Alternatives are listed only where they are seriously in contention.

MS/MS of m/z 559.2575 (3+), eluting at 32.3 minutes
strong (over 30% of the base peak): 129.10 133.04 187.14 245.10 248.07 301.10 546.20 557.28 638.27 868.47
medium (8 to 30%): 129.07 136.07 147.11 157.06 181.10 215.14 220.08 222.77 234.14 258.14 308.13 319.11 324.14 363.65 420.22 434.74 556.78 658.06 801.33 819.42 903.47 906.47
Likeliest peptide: C(cam)SATGSPM(ox)PTIHWSK
Match confidence: confident, 99%
Molecular formula: C71H110N20O23S2
Mass error: +0.7 ppm
Matched intensity: 76%
Bonds covered: 8 of 14
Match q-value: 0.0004
Order not shown by the fragments: C1-S2, T4-S6, P7-M8, P9-I11
Marked peaks: y7 868.47, y4 557.28, internal-TI-CO 187.14, internal-PM(ox) 245.10, a1 133.04, b6-H2O 546.20, y1-H2O 129.10, b2 248.07, b3-H2O 301.10, a2 220.08, y9²⁺ 556.78, y1 147.11, y2 234.14, b3 319.11, y7²⁺ 434.74, y3 420.22, internal-HW 324.14, internal-TI 215.14

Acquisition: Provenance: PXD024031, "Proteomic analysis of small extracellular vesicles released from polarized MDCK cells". The sample was prepared from Canis lupus familiaris. Conditions of this sample: strain: MDCK; material: small extracellular vesicles (100,000 g pellet) from conditioned medium; medium: culture medium without fetal bovine serum. Proteolysis: trypsin. Spectra from Q Exactive.